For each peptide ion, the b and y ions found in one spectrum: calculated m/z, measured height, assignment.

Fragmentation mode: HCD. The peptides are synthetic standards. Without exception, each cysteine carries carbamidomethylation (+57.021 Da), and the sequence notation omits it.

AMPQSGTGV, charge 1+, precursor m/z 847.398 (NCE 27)
420.209 50 y5
428.196 20 b4
515.228 30 b5
548.267 10 y6
572.250 30 b6
645.320 999 y7
673.297 60 b7
730.319 20 b8
776.361 10 y8

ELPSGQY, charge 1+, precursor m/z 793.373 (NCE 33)
182.081 20 y1
243.134 70 b2
310.140 90 y2
367.161 80 y3
454.193 50 y4
551.246 999 y5
612.299 30 b6
664.330 30 y6

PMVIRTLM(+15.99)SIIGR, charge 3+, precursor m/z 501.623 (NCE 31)
175.119 70 y1
229.101 240 b2
232.140 30 y2
299.181 10 b5(2+)
328.169 50 b3
345.224 80 y3
349.705 10 b6(2+)
406.247 20 b7(2+)
458.309 20 y4
479.764 20 b8(2+)
531.808 60 y9(2+)
545.341 60 y5
588.350 280 y10(2+)
597.354 30 b5
637.884 999 y11(2+)
692.376 30 y6
698.402 10 b6
703.405 799 y12(2+)
906.508 10 y8

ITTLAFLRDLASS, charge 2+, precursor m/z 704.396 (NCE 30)
106.050 210 y1
193.082 539 y2
215.139 579 b2
316.187 230 b3
429.271 80 b4
516.298 110 b9(2+)
648.331 509 y6
761.415 360 y7
908.484 779 y8
979.521 999 y9
1031.588 130 b9
1092.605 340 y10
1144.672 180 b10
1193.652 679 y11
1215.710 370 b11
1294.700 200 y12

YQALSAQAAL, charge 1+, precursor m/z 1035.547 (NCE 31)
132.102 30 y1
203.139 40 y2
292.129 759 b2
363.166 999 b3
402.235 50 y4
476.250 120 b4
563.282 80 b5
634.320 140 b6
762.378 80 b7
833.415 120 b8
904.452 40 b9

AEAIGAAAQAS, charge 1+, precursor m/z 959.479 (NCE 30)
201.087 390 b2
272.124 999 b3
305.146 180 y3
385.208 180 b4
442.230 270 b5
513.267 649 b6
584.304 889 b7
655.341 490 b8
783.400 270 b9
854.437 300 b10

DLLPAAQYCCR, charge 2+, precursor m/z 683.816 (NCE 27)
229.118 320 b2
342.202 70 b3
495.180 30 y3
513.218 999 y8(2+)
569.760 110 y9(2+)
658.244 70 y4
786.302 70 y5
857.339 110 y6
928.376 70 y7
1025.429 529 y8
1138.513 10 y9

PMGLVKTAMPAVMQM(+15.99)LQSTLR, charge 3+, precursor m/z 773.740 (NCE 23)
175.119 325 y1
288.203 209 y2
389.251 232 y3
399.206 70 b4
476.283 720 y4
496.763 232 y8(2+)
498.274 116 b5
549.296 418 b11(2+)
562.284 581 y9(2+)
598.830 999 b12(2+)
604.341 441 y5
611.818 70 y10(2+)
664.350 349 b13(2+)
695.863 349 y12(2+)
717.425 581 y6
728.380 511 b14(2+)
761.383 116 y13(2+)
798.454 186 b8
801.897 651 b15(2+)
858.439 349 b16(2+)
864.461 488 y7
922.469 372 b17(2+)
929.495 488 b9
965.985 93 b18(2+)
992.519 651 y8
1046.060 186 y19(2+)
1097.585 232 b11
1123.560 418 y9
1196.653 302 b12
1222.628 93 y10